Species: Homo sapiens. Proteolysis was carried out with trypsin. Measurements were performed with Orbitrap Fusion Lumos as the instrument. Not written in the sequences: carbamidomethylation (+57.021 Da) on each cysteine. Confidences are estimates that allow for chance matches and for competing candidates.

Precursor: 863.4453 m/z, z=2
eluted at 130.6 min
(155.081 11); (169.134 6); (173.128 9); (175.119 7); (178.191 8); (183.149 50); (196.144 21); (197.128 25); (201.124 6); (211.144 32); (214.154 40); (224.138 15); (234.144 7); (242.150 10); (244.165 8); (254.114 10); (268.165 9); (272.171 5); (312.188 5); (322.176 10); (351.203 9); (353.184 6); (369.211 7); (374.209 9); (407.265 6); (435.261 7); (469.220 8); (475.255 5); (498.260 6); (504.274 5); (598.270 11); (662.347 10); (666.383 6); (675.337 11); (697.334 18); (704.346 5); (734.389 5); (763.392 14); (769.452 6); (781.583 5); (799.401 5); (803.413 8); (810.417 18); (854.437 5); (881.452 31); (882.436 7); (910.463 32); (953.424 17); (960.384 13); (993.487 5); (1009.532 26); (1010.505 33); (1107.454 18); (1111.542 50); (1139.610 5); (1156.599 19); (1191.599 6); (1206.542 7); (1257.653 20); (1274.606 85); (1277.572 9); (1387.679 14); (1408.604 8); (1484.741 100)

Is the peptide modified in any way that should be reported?
Nope.

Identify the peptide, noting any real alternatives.
1) QLPIYTEAIVEMYR, probability 99%

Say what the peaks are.
y1 175.119, y3 469.220, y4 598.270, y5 697.334, y6 810.417, y7 881.452, y8 1010.505, y9 1111.542, y10 1274.606, y11 1387.679, y12 1484.741, b2 242.150, b11 1257.653, b2-H2O 224.138, b3-NH3 322.176, b4-NH3 435.261, a2 214.154, precursor-H2O^2 854.437, internal LP-CO 183.149, internal LP 211.144, internal PIY 374.209, internal PIYT 475.255, internal PIYTEA 675.337
Apparently also in the isolation window: SIGPLTFVFTGTGNVSK, 2+, precursor 862.96. Ions: b2 201.124, y2 234.144, y5 504.274, y7 662.347, y8 763.392, y9 910.463, y10 1009.532, y11 1156.599